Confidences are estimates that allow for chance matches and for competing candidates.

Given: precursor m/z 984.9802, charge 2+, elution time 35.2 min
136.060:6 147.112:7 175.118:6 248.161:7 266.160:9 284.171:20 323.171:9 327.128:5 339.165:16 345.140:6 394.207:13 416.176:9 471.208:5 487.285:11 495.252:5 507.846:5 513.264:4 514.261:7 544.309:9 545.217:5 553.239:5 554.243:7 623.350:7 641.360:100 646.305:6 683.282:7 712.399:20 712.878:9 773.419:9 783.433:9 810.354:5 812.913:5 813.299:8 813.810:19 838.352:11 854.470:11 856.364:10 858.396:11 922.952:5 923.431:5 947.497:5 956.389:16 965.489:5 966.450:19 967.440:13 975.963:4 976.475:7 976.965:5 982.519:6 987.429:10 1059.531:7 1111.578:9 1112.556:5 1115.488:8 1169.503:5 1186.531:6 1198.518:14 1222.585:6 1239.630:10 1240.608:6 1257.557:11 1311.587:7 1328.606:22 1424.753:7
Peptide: DTQAEK(cam)QEQAAAPGPAATK (90%)
Mods: carbamidomethylation on K6 | Explained intensity: 60% | Backbone bonds with an ion: 14 of 18 | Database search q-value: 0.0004 | Organism: Mus musculus | Precursor neutral mass: 1967.946 Da | Stretches of unproven order: D1-Q3, P15-A17
Identified fragments:
- 147.112: y1
- 248.161: y2
- 323.171: int. APGP
- 327.128: b3-H2O
- 345.140: b3
- 394.207: int. PGPAA
- 416.176: b4
- 487.285: y5
- 495.252: int. PGPAAT
- 514.261: int. QAEK(cam)
- 544.309: y6
- 545.217: b5
- 623.350: y7-H2O
- 641.360: y7
- 712.399: y8
- 712.878: y14^2+
- 783.433: y9
- 812.913: y16^2+
- 854.470: y10
- 858.396: b7
- 965.489: y11-NH3
- 975.963: parent-H2O^2+
- 976.475: parent-NH3^2+
- 982.519: y11
- 987.429: b8
- 1111.578: y12
- 1115.488: b9
- 1169.503: b10-NH3
- 1186.531: b10
- 1222.585: y13-NH3
- 1239.630: y13
- 1257.557: b11
- 1311.587: b12-NH3
- 1328.606: b12
- 1424.753: y14

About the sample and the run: The biological source of the sample is Mus musculus. Digest: trypsin. Note that the data were acquired on Q Exactive Plus with HCD fragmentation.